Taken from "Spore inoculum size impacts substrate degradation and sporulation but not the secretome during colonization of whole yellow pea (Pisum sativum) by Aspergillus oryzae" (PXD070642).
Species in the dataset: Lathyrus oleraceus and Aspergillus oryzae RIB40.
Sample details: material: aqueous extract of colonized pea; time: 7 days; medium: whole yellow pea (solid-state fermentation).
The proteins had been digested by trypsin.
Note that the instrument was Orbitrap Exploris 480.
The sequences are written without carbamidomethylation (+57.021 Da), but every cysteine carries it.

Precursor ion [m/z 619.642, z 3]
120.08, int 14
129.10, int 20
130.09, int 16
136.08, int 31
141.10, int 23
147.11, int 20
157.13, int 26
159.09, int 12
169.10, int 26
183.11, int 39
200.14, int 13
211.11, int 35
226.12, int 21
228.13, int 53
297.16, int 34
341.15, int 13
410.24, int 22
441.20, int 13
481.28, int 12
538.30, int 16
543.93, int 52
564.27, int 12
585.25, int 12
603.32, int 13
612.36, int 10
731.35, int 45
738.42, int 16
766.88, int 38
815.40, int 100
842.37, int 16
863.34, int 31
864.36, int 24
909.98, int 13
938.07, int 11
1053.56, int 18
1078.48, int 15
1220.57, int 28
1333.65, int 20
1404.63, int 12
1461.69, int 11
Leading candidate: LNPAGAIAATIYDGSSWK with a sodium ion in place of a proton (+21.982 Da) (unlocalised) (0.90)
Precursor neutral mass: 1855.904 Da
Labelled peaks:
y1-H2O 129.10
y1-NH3 130.09
Y immonium 136.08
int(PA-CO) 141.10
y1 147.11
W immonium 159.09
int(PA) 169.10
a2 200.14
b2-NH3 211.11
int(PAG) 226.12
b2 228.13
int(PAGA) 297.16
int(PAGAI) 410.24
int(PAGAIA) 481.28
y5 564.27
y14^2+ 731.35
y15^2+ 766.88
y16^2+ 815.40
y7 864.36
y9 1078.48
y11 1220.57
y12 1333.65
y14 1461.69